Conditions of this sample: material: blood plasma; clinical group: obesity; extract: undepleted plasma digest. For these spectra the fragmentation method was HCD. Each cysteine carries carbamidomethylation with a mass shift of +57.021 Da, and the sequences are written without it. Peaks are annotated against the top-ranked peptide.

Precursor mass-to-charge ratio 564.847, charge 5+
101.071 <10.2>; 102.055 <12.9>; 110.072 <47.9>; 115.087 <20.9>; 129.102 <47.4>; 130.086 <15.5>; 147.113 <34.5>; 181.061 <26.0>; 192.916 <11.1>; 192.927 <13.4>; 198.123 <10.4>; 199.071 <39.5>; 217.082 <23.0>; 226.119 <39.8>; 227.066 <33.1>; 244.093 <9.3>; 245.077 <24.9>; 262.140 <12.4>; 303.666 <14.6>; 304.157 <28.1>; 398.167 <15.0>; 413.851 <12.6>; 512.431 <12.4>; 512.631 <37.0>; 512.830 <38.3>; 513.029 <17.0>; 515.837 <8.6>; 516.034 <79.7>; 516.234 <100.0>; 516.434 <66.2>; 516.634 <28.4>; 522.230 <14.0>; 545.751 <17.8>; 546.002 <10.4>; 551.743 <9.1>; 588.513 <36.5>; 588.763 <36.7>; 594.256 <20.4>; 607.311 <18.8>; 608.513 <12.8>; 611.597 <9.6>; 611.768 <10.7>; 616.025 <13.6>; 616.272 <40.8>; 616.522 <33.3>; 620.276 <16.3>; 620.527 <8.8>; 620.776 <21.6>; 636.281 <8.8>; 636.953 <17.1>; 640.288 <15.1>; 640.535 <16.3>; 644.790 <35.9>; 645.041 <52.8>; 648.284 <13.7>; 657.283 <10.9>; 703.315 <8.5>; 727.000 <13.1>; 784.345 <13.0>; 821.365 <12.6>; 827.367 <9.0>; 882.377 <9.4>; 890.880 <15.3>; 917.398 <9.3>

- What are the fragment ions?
  147.113: y1 +K | 262.140: y2 +N[Deamidated] | 607.311: y5 +PTF | 304.157: y5^2 | 551.743: y9^2 | 620.276: y10^2 +H | 413.851: y10^3 | 522.230: y13^3 +TSH | 890.880: y15^2 +TD | 594.256: y15^3 | 636.953: y16^3 +K | 703.315: y18^3 +AQ | 727.000: y19^3 +A | 784.345: y21^3 +GD | 516.034: y23^5 +PQ | 245.077: b2 +ED | 129.102: y1-H2O | 130.086: y1-NH3 | 227.066: b2-H2O | 102.055: a1 | 217.082: a2 | 244.093: int. GDA | 398.167: int. DPQG | 101.071: immonium Q | 110.072: immonium H | 516.234: y23^5 isotope | 516.434: y23^5 2nd isotope | 516.634: y23^5 3rd isotope | 620.776: y10^2 isotope

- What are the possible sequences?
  {"EDPQGDAAQKTDTSHHDQDHPTFN[Deamidated]K": "99%"}